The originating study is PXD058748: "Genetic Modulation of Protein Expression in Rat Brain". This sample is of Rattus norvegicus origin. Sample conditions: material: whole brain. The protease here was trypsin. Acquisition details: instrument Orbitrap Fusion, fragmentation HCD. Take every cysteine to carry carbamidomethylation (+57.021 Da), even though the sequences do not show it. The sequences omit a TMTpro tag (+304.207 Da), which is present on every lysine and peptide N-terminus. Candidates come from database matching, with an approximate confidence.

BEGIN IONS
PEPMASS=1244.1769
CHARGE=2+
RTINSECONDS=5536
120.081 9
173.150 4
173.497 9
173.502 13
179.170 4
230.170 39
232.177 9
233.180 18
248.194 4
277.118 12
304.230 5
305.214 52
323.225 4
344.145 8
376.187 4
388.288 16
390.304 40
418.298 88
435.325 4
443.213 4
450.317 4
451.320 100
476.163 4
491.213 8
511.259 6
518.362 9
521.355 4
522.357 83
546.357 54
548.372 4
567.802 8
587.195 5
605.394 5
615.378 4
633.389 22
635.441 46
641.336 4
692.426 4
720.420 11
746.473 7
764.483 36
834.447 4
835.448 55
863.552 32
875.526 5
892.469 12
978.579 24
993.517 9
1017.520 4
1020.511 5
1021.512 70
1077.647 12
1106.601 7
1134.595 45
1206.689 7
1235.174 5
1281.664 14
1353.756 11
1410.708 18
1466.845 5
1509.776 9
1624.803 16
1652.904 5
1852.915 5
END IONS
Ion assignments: 451.320: y1, 418.298: b1, 522.357: y2, 1021.512: b7, 835.448: b5, 546.357: b2, 305.214: tag ion, 635.441: y3, 1134.595: b8, 390.304: a1, 764.483: y4, 863.552: y5, 978.579: y6, 633.389: b3, 1410.708: b10, 1624.803: b12, 1281.664: b9, 1077.647: y7, 277.118: internal FE, 892.469: b6, 1353.756: y9, 720.420: b4, 993.517: a7, 518.362: a2, 120.081: immonium F, 1509.776: b11, 491.213: internal FEVD, 344.145: internal EVD, 1206.689: y8, 746.473: y4-H2O, 1106.601: a8, 605.394: a3, 1652.904: y12, 1235.174: prec-H2O²⁺, 1852.915: b14, 1466.845: y10, 376.187: internal FEV, 615.378: b3-H2O, 443.213: internal EVDV, 692.426: a4
Proposed peptide: LQSSDGEIFEVDVEIAK, probability 99%
Molecular formula: C98[13C]14H181N21[15N]4O37 | Precursor mass error: -0.4 ppm | Stretches of unproven order: none